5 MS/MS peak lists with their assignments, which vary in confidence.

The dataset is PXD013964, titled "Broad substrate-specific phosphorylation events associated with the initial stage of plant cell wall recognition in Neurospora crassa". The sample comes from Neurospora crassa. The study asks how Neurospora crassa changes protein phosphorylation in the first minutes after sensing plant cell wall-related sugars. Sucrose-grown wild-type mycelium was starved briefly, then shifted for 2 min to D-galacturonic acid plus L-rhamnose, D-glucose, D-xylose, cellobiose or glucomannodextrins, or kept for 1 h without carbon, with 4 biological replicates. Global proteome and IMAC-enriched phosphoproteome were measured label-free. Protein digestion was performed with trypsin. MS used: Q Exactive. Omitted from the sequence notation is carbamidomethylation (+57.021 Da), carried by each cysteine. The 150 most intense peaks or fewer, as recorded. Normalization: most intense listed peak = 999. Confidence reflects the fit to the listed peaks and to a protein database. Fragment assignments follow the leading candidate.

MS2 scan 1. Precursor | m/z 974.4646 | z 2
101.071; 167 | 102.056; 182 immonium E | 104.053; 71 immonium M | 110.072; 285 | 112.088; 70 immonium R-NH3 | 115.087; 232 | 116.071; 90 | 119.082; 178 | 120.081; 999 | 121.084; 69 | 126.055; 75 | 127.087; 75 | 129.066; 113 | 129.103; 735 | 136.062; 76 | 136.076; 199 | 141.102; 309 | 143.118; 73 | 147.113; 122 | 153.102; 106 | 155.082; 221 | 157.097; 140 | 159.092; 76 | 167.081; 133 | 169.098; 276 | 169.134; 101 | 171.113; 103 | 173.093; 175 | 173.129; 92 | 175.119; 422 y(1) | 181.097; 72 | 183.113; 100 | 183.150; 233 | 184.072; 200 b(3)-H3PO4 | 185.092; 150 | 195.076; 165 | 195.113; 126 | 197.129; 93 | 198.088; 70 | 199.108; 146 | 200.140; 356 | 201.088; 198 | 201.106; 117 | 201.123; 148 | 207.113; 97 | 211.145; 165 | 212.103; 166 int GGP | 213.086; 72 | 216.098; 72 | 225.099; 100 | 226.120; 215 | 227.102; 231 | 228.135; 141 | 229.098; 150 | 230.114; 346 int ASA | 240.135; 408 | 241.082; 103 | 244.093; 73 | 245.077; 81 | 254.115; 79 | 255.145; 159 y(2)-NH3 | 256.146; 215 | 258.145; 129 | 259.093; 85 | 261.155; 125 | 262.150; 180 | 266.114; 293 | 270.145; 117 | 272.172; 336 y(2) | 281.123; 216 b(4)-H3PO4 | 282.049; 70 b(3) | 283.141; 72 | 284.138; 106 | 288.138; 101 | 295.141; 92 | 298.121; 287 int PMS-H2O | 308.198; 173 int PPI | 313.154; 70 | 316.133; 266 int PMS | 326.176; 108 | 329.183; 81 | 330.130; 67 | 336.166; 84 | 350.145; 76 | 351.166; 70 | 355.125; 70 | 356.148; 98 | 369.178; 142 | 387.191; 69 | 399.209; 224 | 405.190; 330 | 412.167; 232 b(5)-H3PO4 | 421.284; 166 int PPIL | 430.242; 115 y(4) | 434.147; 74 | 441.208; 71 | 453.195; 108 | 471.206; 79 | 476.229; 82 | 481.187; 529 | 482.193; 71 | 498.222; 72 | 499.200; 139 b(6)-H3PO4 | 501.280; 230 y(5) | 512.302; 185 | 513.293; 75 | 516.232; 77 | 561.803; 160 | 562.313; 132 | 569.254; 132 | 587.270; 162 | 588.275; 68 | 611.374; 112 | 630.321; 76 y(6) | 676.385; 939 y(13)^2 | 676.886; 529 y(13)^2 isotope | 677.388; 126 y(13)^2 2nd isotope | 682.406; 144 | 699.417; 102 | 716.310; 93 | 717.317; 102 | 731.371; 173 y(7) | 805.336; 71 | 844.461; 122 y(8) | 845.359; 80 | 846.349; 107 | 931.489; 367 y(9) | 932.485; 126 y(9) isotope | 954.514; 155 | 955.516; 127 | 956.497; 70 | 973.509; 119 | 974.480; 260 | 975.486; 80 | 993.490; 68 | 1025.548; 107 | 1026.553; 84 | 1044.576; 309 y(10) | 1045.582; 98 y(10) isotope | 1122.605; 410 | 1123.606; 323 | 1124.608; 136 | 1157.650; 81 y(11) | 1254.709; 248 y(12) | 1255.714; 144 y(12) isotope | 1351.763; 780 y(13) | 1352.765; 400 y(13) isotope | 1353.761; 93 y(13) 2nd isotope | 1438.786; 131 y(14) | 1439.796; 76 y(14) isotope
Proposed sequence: S(+79.97)GGPMSPPILSLTEASAPR (0.95) or SGGPMS(+79.97)PPILSLTEASAPR (0.05)
Positional isomers that this scan does not fully resolve.
Explained intensity: 34%
Protein match: HbrB-like protein (NCU01542, Q7RWZ2)

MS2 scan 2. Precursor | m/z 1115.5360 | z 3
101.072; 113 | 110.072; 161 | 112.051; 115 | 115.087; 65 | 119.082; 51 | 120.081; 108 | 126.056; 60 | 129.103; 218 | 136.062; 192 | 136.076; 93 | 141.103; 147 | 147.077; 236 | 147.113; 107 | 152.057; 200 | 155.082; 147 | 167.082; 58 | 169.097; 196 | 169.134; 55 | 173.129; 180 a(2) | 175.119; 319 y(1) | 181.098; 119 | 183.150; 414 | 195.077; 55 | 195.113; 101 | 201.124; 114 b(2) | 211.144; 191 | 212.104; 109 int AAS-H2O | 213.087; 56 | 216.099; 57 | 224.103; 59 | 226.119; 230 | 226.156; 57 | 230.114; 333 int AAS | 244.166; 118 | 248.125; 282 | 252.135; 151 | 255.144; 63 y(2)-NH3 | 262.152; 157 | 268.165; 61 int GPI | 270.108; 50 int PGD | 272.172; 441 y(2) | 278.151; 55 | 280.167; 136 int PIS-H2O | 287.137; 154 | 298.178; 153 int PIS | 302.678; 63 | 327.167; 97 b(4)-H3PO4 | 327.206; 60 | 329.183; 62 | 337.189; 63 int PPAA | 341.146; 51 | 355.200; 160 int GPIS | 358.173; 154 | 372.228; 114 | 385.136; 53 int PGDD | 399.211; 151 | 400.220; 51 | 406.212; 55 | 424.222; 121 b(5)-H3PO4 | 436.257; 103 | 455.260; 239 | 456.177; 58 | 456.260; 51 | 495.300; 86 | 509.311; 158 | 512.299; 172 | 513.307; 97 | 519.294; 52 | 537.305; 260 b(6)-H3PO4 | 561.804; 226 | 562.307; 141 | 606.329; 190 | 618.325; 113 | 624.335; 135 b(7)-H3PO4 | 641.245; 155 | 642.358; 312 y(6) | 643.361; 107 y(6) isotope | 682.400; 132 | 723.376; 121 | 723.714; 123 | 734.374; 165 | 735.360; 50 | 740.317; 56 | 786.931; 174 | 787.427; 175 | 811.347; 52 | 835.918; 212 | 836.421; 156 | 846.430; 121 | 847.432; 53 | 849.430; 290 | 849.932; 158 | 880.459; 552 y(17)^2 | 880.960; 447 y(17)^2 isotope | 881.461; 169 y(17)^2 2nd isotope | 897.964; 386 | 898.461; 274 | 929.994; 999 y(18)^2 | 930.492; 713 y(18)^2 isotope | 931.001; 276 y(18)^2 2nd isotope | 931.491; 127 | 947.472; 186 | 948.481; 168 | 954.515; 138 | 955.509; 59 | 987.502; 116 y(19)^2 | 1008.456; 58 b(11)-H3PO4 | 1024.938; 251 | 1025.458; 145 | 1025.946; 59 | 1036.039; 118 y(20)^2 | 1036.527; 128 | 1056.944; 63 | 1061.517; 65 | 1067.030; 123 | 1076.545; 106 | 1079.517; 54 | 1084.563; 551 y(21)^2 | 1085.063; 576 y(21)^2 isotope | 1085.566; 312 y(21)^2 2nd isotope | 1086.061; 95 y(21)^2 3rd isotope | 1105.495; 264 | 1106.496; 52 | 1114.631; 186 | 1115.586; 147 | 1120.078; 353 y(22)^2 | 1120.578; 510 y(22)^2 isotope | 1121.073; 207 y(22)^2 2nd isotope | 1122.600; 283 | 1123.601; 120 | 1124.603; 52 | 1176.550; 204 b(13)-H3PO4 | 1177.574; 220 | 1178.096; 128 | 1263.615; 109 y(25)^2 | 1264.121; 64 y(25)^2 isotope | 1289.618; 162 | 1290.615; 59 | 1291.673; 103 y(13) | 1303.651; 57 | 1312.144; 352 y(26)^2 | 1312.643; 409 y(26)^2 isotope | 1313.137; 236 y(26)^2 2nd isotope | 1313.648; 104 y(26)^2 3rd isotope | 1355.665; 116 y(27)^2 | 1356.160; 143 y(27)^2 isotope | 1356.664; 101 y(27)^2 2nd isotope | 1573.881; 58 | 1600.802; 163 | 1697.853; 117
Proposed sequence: SIS(+79.97)GPISPGDDAPPDVPNTRPPAASPEPSSVPR (0.70) or S(+79.97)ISGPISPGDDAPPDVPNTRPPAASPEPSSVPR (0.20) or SISGPIS(+79.97)PGDDAPPDVPNTRPPAASPEPSSVPR (0.10)
Positional isomers that this scan does not fully resolve.
Protein match: Protein BZZ1 (NCU01161, Q1K869)

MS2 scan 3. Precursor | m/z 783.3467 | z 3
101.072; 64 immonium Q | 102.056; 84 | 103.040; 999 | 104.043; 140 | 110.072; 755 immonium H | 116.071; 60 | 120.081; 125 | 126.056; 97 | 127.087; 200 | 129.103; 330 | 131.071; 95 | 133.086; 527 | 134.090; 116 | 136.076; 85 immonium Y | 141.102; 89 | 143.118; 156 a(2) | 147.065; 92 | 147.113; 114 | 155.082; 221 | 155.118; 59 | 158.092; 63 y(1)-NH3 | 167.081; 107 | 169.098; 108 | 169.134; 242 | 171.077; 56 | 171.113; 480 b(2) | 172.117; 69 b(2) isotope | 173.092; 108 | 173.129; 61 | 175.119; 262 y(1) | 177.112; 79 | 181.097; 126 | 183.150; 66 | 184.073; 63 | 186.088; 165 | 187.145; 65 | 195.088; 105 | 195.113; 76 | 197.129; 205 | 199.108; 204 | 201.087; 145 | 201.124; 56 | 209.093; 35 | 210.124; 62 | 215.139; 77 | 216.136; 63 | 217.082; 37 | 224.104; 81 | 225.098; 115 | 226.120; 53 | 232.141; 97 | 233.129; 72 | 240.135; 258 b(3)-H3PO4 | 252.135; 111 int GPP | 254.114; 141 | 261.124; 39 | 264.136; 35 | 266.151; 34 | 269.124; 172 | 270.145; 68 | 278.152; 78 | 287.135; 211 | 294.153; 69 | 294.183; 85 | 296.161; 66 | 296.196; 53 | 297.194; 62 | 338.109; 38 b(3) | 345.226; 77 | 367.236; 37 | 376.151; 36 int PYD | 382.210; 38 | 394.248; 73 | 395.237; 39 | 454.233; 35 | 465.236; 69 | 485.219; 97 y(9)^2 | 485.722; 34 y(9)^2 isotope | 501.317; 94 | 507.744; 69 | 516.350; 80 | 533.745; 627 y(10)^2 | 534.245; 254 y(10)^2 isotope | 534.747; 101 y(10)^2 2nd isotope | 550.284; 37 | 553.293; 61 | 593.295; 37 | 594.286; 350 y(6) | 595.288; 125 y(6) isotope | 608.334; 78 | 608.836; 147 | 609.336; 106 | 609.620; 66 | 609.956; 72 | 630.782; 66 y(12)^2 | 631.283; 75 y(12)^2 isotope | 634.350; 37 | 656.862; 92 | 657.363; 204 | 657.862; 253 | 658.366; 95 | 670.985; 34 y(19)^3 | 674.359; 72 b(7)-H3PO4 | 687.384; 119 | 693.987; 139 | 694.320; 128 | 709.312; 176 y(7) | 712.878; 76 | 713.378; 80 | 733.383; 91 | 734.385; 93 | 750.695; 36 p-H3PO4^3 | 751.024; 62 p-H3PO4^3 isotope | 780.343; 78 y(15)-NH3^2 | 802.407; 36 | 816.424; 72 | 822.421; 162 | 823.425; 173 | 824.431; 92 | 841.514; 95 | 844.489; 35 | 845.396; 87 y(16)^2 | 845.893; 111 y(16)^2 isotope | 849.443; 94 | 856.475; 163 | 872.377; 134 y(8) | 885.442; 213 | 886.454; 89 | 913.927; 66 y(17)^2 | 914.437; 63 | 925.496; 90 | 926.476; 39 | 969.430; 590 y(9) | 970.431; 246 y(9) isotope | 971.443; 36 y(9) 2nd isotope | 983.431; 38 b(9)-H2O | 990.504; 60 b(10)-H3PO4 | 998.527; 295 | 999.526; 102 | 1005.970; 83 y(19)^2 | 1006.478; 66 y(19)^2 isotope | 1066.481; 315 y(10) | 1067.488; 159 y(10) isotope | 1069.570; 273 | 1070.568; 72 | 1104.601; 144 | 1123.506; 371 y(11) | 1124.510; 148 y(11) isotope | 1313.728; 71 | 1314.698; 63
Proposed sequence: AVS(+79.97)PSHLQTSHGPPYDSSASSR (0.98)
Explained intensity: 37%
Protein match: Mapkkk cascade protein kinase regulator ste50 (ty-1, Q7RXY9)

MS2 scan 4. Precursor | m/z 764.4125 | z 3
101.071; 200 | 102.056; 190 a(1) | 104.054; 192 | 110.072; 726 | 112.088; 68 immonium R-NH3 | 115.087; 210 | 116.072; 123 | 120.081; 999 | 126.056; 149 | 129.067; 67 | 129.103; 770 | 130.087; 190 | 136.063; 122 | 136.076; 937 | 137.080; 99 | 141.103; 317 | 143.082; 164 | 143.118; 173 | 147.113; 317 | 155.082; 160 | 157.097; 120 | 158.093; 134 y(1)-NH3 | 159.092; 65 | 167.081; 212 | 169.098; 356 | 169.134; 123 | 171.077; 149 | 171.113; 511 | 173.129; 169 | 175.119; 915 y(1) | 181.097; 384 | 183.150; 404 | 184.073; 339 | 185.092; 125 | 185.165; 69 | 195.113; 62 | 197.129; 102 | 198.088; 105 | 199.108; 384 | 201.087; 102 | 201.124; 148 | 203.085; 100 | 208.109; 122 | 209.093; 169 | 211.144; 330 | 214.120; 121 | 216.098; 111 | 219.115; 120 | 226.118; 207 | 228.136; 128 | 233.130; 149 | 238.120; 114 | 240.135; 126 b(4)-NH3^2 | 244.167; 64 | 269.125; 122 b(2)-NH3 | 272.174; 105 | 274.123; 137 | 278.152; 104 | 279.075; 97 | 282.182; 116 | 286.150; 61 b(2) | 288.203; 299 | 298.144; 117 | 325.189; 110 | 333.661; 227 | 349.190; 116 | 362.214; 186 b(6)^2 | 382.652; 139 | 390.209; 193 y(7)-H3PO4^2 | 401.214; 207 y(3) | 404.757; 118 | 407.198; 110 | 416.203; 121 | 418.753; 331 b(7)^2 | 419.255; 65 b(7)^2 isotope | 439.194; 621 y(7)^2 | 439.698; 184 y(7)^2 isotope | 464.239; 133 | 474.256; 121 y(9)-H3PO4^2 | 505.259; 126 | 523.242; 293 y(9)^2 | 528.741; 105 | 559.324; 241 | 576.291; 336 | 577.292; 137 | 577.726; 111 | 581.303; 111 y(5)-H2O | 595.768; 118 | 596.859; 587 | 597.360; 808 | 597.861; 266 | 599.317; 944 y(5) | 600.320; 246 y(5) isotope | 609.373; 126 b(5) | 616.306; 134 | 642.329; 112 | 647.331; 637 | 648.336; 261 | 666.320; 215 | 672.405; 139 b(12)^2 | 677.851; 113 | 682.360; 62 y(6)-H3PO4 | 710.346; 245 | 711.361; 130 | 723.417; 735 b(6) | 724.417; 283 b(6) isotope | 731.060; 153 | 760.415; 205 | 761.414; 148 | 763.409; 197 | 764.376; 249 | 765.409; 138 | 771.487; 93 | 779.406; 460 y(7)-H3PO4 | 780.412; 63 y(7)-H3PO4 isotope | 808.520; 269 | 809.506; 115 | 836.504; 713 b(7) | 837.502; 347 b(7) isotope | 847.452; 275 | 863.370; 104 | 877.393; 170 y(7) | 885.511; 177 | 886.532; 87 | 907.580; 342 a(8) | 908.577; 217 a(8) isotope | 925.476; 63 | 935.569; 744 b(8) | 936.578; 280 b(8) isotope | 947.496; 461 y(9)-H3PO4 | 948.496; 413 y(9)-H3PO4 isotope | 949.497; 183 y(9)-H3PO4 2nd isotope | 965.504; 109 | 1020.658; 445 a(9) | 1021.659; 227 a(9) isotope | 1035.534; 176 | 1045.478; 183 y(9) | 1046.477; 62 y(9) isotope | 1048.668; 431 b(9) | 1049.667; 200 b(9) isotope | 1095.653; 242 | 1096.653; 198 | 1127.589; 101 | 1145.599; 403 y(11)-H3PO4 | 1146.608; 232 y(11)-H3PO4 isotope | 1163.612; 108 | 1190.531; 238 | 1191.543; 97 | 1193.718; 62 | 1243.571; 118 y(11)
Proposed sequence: ERPLLNLVLPTPAPT(+79.97)PTPER (0.95)
Explained intensity: 38%
Protein match: Involucrin repeat protein (NCU02793, V5IRA6)

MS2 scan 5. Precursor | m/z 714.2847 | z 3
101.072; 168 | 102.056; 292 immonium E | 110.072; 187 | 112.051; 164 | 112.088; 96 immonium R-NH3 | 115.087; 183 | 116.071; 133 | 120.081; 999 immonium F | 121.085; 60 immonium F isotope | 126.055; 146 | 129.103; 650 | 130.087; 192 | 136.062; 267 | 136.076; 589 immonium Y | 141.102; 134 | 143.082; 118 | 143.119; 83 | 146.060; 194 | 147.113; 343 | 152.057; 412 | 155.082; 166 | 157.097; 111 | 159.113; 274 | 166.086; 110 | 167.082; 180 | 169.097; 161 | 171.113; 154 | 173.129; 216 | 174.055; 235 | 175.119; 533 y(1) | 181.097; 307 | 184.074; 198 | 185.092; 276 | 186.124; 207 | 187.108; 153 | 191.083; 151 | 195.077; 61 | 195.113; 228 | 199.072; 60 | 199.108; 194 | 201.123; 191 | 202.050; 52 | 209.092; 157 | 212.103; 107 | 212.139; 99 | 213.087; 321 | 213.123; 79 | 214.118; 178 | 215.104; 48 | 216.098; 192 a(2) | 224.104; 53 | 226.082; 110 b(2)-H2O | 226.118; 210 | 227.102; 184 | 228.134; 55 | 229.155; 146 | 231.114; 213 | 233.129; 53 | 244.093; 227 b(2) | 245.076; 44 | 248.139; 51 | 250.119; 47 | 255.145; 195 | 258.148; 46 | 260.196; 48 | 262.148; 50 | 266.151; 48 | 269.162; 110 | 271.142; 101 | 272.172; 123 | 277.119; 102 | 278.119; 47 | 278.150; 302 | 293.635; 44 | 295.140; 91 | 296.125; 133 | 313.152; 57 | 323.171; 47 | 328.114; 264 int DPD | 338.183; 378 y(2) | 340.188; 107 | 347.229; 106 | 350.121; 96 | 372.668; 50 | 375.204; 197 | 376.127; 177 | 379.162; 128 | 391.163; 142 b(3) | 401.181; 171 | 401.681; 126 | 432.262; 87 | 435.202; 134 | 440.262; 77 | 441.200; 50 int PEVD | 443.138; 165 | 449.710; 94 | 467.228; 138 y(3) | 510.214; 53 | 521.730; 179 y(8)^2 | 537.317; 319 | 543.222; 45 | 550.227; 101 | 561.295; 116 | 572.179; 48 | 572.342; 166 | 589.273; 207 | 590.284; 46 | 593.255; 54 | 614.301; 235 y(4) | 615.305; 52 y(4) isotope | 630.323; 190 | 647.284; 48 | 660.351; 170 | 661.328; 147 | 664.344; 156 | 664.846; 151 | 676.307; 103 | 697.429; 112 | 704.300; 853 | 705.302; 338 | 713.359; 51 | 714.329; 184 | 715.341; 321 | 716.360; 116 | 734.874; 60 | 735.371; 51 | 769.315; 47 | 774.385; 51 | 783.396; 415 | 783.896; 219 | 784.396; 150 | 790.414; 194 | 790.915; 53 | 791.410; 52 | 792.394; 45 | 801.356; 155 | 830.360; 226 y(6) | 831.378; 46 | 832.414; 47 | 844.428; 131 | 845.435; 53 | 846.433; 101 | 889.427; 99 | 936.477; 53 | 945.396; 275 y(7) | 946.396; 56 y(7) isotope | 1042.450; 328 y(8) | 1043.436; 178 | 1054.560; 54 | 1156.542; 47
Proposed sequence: NEFTS(+79.97)PEVDPDDTFEYR (0.85) or NEFT(+79.97)SPEVDPDDTFEYR (0.10)
Positional isomers that this scan does not fully resolve.
Explained intensity: 22%
Protein match: Peptidase S59 domain-containing protein (NCU04784, Q7S6Q1)